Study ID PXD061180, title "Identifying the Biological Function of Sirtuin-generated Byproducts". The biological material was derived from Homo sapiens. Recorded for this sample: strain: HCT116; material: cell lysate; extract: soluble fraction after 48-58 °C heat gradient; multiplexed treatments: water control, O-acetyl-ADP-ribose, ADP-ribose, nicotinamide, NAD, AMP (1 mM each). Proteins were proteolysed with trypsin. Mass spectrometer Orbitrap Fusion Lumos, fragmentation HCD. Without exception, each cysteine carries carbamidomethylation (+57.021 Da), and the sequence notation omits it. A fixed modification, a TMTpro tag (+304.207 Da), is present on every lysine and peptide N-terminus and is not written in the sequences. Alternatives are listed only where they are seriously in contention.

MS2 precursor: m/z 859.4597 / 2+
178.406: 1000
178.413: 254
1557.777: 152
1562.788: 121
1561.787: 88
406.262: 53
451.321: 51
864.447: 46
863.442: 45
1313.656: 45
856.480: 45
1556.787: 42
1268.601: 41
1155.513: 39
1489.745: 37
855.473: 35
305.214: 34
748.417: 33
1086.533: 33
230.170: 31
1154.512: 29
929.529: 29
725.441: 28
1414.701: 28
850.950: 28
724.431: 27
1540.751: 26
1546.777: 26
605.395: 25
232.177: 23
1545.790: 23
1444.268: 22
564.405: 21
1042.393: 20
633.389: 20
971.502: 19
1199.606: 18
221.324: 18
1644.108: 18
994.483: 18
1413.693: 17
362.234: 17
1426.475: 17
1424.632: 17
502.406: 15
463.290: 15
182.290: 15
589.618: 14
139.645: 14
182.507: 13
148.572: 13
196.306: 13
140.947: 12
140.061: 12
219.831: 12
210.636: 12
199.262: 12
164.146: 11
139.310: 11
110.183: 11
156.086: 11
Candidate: TGGIDDMCLK
ID confidence: fairly confident
Modifications: only the fixed ones
Formula: C60[13C]14H126N14[15N]4O23S2
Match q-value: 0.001
Measured neutral mass: 1716.905 Da
Specificity: one end was not made by the enzyme
Order taken from the database: G2-I4
What each peak is:
| m/z | ion |
|---|---|
| 406.262 | b1 |
| 451.321 | y1 |
| 864.447 | b6 13C |
| 863.442 | b6 |
| 1155.513 | b8 13C |
| 855.473 | y4 |
| 305.214 | intact tag |
| 748.417 | b5 |
| 1154.512 | b8 |
| 850.950 | prec-NH3++ |
| 724.431 | y3 |
| 605.395 | a4 |
| 564.405 | y2 |
| 633.389 | b4 |
| 994.483 | b7 |